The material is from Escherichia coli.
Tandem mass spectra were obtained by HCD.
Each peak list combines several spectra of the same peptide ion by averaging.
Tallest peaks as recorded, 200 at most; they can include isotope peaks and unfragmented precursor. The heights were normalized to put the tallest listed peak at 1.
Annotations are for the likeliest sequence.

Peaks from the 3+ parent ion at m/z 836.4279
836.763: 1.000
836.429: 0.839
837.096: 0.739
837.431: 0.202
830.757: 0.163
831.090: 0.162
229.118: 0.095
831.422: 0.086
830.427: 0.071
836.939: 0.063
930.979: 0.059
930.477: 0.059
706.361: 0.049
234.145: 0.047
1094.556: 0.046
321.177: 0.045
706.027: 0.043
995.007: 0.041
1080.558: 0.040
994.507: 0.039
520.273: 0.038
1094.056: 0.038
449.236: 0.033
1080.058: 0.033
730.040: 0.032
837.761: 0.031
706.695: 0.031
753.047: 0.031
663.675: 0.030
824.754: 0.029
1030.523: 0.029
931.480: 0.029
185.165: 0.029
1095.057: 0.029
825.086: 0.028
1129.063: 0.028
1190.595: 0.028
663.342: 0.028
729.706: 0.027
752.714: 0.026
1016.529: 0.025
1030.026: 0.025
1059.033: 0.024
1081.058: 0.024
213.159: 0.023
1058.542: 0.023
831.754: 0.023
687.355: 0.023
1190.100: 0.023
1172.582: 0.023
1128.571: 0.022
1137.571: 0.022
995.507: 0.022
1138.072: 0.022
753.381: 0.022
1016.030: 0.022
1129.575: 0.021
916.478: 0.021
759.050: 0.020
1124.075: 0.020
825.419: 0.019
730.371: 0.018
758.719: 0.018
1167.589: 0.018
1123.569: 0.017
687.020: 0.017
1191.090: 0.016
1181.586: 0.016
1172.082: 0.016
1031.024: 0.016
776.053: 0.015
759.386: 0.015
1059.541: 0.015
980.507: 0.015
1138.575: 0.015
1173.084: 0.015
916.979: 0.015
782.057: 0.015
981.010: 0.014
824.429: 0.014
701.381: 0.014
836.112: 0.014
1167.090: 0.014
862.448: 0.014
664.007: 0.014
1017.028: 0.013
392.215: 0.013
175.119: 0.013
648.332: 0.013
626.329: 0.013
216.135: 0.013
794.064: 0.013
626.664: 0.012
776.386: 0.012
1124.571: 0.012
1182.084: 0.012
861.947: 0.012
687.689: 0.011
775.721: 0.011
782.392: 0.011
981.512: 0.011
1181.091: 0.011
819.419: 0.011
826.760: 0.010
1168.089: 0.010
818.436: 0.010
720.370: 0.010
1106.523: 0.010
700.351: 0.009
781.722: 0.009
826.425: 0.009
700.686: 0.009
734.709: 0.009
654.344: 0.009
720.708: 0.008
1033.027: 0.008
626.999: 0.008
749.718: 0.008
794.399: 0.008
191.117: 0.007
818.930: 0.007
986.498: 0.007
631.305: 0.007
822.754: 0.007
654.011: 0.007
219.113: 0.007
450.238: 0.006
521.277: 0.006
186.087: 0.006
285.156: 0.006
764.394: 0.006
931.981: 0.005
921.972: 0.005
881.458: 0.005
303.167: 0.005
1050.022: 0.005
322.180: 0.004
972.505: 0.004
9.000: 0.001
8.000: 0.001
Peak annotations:
a2	191.117
y2-18	216.135
b2	219.113
y2	234.145
y3-18	303.167
y3	321.177
y3 M+1	322.180
y4	392.215
y5	449.236
y5 M+1	450.238
y6	520.273
y6 M+1	521.277
y7-17	631.305
y7	648.332
b11^2+	701.381
b13^2+	818.436
b13^2+ M+1	818.930
b13^2+ M+2	819.419
precursor-18^3+	830.427
precursor-17^3+	830.757
precursor-17^3+ M+1	831.090
precursor-17^3+ M+2	831.422
precursor-17^3+ M+3	831.754
precursor^3+	836.429
precursor^3+ M+1	836.763
precursor^3+ M+2	837.096
precursor^3+ M+3	837.431
b14^2+	861.947
b14^2+ M+1	862.448
y16^2+	881.458
b15-17^2+	921.972
b15^2+	930.477
b15^2+ M+1	930.979
b15^2+ M+2	931.480
b15^2+ M+3	931.981
b16^2+	994.507
b16^2+ M+1	995.007
b16^2+ M+2	995.507
b17^2+	1030.026
b17^2+ M+1	1030.523
b17^2+ M+2	1031.024
b18-17^2+	1050.022
b18^2+	1058.542
b18^2+ M+1	1059.033
b18^2+ M+2	1059.541
b19^2+	1094.056
b19^2+ M+1	1094.556
b19^2+ M+2	1095.057
y11	1106.523
b20-18^2+	1128.571
b20-18^2+ M+1	1129.063
b20-18^2+ M+2	1129.575
b20^2+	1137.571
b20^2+ M+1	1138.072
b20^2+ M+2	1138.575
b21-18^2+	1172.082
b21-18^2+ M+1	1172.582
b21-18^2+ M+2	1173.084
b21^2+	1181.091
b21^2+ M+1	1181.586
b21^2+ M+2	1182.084
Candidates:
  AFAHYRWLSLRSFSHQAGASSK 0.99
Mods: none
Elemental formula: C114H167N35O30
Calculated mass: 2506.2618 Da
Bond coverage: 12 of 21
From protein: Small ribosomal subunit protein uS7 (rpsG, P02359)
Organism: Escherichia coli
Order not fixed by the main ion series: A1-F2, A3-R6, W7-R11, S12-F13